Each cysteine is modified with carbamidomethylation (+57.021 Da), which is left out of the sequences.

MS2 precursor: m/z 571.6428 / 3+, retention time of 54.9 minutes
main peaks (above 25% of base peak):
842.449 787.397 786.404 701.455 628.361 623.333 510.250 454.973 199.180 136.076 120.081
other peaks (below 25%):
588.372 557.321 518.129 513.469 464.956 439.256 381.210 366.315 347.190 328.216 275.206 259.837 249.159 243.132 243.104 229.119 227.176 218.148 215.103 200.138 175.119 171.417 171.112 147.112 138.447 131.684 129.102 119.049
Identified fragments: y(1)-H2O (129.102), immonium Y (136.076), y(1) (147.112), a(2) (199.180), y(2)-H2O (200.138), y(2) (218.148), b(2) (227.176), internal ID (229.119), internal LE (243.132), a(3) (328.216), y(3) (381.210), b(4)-H2O (439.256), y(4) (510.250), y(5) (623.333), y(6) (786.404)
Putative peptide: LLETIDQLYLEYAK selected as M+1 (probable)
Modified residues: none
Chemical formula: C80H126N16O25
Calculated monoisotopic mass: 1710.9080 Da
Intensity explained: 48%
Bond coverage: 7 of 13
Protein match: Alpha-actinin-1 (ACTN1, P12814)
Location: 503-516
Organism: Homo sapiens

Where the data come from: Sample: Homo sapiens. The proteins had been digested by trypsin. Frag. method: HCD.